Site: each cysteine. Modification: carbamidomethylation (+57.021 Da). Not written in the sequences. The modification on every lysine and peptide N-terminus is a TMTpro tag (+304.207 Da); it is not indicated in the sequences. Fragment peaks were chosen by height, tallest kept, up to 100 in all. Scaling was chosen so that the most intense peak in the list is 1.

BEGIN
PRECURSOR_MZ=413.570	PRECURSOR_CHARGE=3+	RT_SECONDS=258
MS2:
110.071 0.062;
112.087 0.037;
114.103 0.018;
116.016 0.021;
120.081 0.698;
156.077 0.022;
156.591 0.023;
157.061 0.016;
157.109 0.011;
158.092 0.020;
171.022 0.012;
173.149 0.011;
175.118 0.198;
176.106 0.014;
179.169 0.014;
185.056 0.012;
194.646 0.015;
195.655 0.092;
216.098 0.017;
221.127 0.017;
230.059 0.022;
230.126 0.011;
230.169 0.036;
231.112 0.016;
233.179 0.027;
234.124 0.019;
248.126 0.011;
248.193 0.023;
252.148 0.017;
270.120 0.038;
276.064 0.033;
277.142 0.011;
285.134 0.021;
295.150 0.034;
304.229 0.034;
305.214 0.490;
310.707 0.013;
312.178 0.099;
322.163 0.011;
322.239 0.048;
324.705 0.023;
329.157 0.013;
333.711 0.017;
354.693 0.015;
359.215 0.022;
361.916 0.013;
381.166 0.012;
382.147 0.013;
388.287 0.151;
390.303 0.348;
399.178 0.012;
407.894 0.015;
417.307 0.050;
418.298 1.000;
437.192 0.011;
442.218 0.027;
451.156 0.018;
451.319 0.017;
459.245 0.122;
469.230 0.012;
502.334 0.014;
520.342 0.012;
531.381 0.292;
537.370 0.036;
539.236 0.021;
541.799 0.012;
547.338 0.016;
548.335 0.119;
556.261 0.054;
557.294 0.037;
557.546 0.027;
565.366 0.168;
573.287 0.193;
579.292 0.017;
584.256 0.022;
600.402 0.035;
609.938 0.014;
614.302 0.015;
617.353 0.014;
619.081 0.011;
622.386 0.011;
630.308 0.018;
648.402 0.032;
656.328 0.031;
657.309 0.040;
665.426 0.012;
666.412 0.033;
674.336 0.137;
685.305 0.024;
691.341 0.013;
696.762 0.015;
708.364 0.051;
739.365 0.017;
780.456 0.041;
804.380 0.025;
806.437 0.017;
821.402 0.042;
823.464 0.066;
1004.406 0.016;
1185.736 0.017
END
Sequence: LFTNFHR (60%); else IFTNFHR (40%)
Observed mass: 1237.688 Da
Peak identities (best match): immonium H at 110.071 | immonium R-NH3 at 112.087 | immonium F at 120.081 | y2²⁺ at 156.591 | y1-H2O at 157.109 | y1-NH3 at 158.092 | y1 at 175.118 | internal TN at 216.098 | y3²⁺ at 230.126 | internal FH at 285.134 | y2-NH3 at 295.150 | cleaved tag at 305.214 | y2 at 312.178 | y5-NH3²⁺ at 329.157 | a1 at 390.303 | internal NFH at 399.178 | precursor-NH3³⁺ at 407.894 | b1 at 418.298 | y3-NH3 at 442.218 | y3 at 459.245 | a2 at 537.370 | y4-NH3 at 556.261 | b2 at 565.366 | y4 at 573.287 | b3-H2O at 648.402 | y5-H2O at 656.328 | y5-NH3 at 657.309 | b3 at 666.412 | y5 at 674.336 | b4 at 780.456 | y6-NH3 at 804.380 | y6 at 821.402

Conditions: The sample comes from Homo sapiens. Conditions of this sample: run type: fraction series; material: spinal cord tissue; extract: high-pH reversed-phase peptide fraction; fraction: 25. The enzyme used for digestion was trypsin. Precursors were fragmented using HCD; instrument: Orbitrap Astral.